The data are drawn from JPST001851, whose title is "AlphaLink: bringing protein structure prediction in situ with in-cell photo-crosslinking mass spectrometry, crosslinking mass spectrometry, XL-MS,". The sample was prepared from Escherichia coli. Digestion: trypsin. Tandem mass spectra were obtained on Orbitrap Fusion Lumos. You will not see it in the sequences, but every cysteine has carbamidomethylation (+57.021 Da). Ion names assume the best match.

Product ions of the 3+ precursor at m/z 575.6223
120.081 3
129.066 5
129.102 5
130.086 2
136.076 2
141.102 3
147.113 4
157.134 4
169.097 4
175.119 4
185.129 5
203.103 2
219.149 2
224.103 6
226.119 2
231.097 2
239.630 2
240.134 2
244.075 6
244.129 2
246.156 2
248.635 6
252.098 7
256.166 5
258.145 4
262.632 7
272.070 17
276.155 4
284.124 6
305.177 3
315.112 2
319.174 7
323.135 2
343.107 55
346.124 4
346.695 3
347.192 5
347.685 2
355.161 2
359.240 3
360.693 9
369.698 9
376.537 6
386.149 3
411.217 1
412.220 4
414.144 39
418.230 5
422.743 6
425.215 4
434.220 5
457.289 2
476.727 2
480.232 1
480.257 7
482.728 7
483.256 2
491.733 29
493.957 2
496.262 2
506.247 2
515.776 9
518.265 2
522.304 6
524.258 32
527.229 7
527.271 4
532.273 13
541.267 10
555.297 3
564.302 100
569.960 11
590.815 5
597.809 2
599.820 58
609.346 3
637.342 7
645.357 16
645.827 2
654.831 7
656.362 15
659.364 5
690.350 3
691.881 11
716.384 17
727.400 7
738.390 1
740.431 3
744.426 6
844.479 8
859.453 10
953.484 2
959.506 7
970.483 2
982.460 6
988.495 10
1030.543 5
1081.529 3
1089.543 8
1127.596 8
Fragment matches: 175.119 (y1), 246.156 (y2), 359.240 (y3), 522.304 (y4), 659.364 (y5), 716.384 (y6), 844.479 (y7), 422.743 (y7++), 959.506 (y8), 480.257 (y8++), 1030.543 (y9), 515.776 (y9++), 1127.596 (y10), 564.302 (y10++), 599.820 (y11++), 656.362 (y12++), 691.881 (y13++), 727.400 (y14++), 272.070 (b2), 343.107 (b3), 414.144 (b4), 527.229 (b5), 555.297 (y10-H2O++), 590.815 (y11-H2O++), 244.075 (a2), 315.112 (a3), 386.149 (a4), 141.102 (internal-AP-CO), 157.134 (internal-AL-CO), 169.097 (internal-AP), 185.129 (internal-AL), 240.134 (internal-APA), 244.129 (internal-DK), 256.166 (internal-AAL), 284.124 (internal-PAD), 355.161 (internal-APAD), 412.220 (internal-PADK), 136.076 (imm Y)
Best candidate: [-17.0265]-QCAALAPADKGHYLAR, near certain
Modifications: cyclisation to pyroglutamate on the N-terminus
Molecular formula: C75H117N23O22S
Theoretical neutral mass: 1723.8464 Da
Explained intensity: 57%
Taxon: Escherichia coli
Stretches of unproven order: Q1-C2